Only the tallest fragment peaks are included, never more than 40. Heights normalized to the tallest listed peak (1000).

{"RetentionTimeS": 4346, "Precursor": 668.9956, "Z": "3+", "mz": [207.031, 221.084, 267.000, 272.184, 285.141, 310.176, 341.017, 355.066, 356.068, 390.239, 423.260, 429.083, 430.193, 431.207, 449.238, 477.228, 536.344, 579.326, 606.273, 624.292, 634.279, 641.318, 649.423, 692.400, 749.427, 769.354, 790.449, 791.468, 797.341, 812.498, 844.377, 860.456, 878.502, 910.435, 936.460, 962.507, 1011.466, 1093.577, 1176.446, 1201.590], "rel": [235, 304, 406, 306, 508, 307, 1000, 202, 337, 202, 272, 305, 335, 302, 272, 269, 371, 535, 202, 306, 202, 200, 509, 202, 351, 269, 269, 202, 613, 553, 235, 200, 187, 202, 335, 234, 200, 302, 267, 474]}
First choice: WLGHFYGGDC[+57.0215]YLILYK (confidence 99%)
Modified residues: carbamidomethylation on C10; Calculated mass: 2003.9604 Da; Precursor error: +2.3 ppm; Matched intensity: 25%; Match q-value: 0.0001
Annotation:
310.176  y2
423.260  y3
536.344  y4
649.423  y5
812.498  y6
1201.590  y10
641.318  b5
431.207  b7 2+
390.239  internal YLI

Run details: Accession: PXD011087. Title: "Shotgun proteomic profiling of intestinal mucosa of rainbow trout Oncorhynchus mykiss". Sample from Oncorhynchus mykiss. Recorded for this sample: material: posterior intestinal mucosa; treatment: mock exposure (sterile tryptic soya broth); time: 3 days post exposure; extract: FASP tryptic digest. Cleavage enzyme: trypsin. Instrument: TripleTOF 5600.